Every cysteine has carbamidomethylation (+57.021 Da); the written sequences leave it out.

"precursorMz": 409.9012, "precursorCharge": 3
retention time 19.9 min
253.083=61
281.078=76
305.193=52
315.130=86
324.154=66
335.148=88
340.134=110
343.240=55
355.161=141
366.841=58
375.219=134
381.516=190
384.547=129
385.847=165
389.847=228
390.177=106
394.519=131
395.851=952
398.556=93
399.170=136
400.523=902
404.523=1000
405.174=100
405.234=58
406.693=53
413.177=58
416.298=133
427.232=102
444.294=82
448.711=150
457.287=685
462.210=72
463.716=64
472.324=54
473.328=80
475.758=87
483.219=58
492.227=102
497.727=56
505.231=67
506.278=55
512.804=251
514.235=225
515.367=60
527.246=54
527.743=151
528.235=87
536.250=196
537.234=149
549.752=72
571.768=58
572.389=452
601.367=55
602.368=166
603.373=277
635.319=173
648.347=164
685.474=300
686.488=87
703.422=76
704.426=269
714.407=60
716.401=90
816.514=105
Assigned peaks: y8(3+) = 305.19 | b3 = 315.13 | y6(2+) = 343.24 | y3 = 416.30 | y8(2+) = 457.29 | y9-H2O(2+) = 512.80 | y4 = 515.37 | y5 = 572.39 | y6 = 685.47 | y7 = 816.51
Possible peptides: {"NAEPMLGVIRK": "confident, 99%"}
Mods: none; Elemental formula: C53H94N16O15S; Calculated monoisotopic mass: 1226.6805 Da; Error: +1.0 ppm; Intensity explained: 20%; Cleavages seen: 6 of 10; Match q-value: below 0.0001; Species: Myxococcus xanthus; Observed mass: 1226.682 Da; Stretches of unproven order: N1-E3, I9-K11

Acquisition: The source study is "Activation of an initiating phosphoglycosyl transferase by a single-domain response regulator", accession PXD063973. The sample was sourced from Myxococcus xanthus DK 1622. Conditions of this sample: strain: DK1622 background; material: cells. The protein sample was treated with trypsin for digestion. Setup: Orbitrap Exploris 480, HCD.